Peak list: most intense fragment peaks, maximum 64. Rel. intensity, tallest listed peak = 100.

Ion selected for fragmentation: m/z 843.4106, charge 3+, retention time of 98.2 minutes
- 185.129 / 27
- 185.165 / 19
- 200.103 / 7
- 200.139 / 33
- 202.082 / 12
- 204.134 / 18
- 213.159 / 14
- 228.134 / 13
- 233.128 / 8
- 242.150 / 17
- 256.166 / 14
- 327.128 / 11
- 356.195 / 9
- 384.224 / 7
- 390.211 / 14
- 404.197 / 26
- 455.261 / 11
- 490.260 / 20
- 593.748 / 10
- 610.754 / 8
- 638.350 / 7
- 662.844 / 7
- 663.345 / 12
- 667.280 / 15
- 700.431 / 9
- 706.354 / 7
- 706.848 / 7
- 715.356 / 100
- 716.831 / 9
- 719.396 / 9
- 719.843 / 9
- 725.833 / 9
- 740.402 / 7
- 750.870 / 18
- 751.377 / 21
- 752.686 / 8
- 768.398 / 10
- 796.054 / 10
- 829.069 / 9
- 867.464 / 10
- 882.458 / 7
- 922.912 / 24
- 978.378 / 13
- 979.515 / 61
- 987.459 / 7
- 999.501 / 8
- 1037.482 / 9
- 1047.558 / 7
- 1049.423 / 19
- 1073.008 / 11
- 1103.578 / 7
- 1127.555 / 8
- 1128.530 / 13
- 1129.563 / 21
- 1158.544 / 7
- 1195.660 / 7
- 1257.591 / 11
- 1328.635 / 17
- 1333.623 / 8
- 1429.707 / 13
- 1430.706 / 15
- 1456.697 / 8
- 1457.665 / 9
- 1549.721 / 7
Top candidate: LVFLC(cam)DREESNSVPYSLESVGK
Match confidence: 0.90
Error: -6.5 ppm
Bonds covered: 6 of 21
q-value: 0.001
Source protein: MRH domain-containing protein (NEMVEDRAFT_v1g200061, A7RPB2)
Observed mass: 2527.210 Da
Residues the ladder does not order: L1-V2, F3-S12, S16-V20, G21-K22
Matched peaks: [(185.165, "a2"), (204.134, "y2"), (213.159, "b2"), (490.260, "y9++"), (716.831, "b12-H2O++"), (719.396, "y7"), (725.833, "b12++"), (882.458, "y8"), (979.515, "y9"), (1158.544, "y20++"), (1549.721, "b13")]

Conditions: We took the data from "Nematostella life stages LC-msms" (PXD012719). This one is from Nematostella vectensis. The protease used was trypsin. Instrument: Q Exactive; fragmentation: HCD.